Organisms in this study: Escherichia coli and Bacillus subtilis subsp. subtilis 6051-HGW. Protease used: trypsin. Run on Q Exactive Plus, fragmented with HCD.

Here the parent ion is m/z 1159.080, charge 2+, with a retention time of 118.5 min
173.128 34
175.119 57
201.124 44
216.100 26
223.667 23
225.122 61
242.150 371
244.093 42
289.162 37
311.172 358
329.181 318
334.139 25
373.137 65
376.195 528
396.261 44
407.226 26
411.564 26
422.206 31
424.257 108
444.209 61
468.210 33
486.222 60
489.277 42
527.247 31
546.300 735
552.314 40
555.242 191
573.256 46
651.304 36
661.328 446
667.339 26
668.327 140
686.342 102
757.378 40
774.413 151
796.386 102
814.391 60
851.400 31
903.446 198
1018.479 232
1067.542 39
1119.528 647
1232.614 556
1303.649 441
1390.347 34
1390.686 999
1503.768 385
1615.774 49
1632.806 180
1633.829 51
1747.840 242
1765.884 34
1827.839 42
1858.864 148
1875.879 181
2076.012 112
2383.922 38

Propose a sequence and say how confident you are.
LQSIQDEISALTDEIDGISNR
ID confidence: high
Could also be: n/a

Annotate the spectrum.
{"y1": 175.119, "y2": 289.162, "y3": 376.195, "y4": 489.277, "y5": 546.300, "y6": 661.328, "y7": 774.413, "y8": 903.446, "y9": 1018.479, "y10": 1119.528, "y11": 1232.614, "y12": 1303.649, "y13": 1390.686, "y14": 1503.768, "y15": 1632.806, "y16": 1747.840, "y17": 1875.879, "y19": 2076.012, "b2": 242.150, "b3": 329.181, "b7": 814.391, "y7-17": 757.378, "y15-17": 1615.774, "y17-17": 1858.864, "b2-17": 225.122, "b3-18": 311.172, "b4-18": 424.257, "b5-18": 552.314, "b6-18": 667.339, "b6-17": 668.327, "b7-18": 796.386, "b10-18": 1067.542, "internal SI-28": 173.128, "internal SI": 201.124, "internal QS": 216.100, "internal QD": 244.093, "internal QDE": 373.137, "internal SIQD": 444.209, "internal IQDE": 486.222}

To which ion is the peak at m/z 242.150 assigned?
The peak at m/z 242.150 is b2: the first 2 residues (LQ), charge 1+.

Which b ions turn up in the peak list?
b2, b3 and b7.